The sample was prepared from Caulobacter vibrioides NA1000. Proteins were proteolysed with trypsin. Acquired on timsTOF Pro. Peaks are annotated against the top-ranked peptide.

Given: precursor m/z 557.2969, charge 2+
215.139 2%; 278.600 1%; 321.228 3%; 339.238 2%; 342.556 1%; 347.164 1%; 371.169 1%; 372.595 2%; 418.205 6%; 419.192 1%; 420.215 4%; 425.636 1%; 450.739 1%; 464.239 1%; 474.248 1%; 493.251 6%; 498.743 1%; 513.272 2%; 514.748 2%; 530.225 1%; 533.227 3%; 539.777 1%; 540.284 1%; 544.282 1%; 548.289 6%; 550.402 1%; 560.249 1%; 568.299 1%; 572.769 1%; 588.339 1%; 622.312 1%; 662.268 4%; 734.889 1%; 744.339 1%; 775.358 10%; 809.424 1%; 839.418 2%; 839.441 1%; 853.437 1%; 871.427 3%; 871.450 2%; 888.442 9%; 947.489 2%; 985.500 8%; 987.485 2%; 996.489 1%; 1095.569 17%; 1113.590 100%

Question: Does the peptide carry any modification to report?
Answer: Nope.

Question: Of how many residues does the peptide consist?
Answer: The peptide is 9 residues long.

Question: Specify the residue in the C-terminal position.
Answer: R, arginine.

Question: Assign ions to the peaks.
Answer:
321.23 → b3-18
339.24 → b3
418.21 → y3
493.25 → y8^2
533.23 → y4
548.29 → p-18^2
568.30 → int. PILED
662.27 → y5
775.36 → y6
888.44 → y7
985.50 → y8
1113.59 → p

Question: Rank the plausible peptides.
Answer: KPILEDQDR
Conf.: 0.99
Other candidates: none in contention

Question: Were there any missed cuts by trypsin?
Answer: No site was missed.

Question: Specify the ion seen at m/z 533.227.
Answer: The m/z 533.227 peak is y4, meaning the last 4 residues (DQDR), charge 1+.

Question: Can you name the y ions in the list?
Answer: y3, y4, y5, y6, y7 and y8.

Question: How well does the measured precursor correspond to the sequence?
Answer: The calculated m/z equals 557.2986; accordingly, the error equals -3.0 ppm.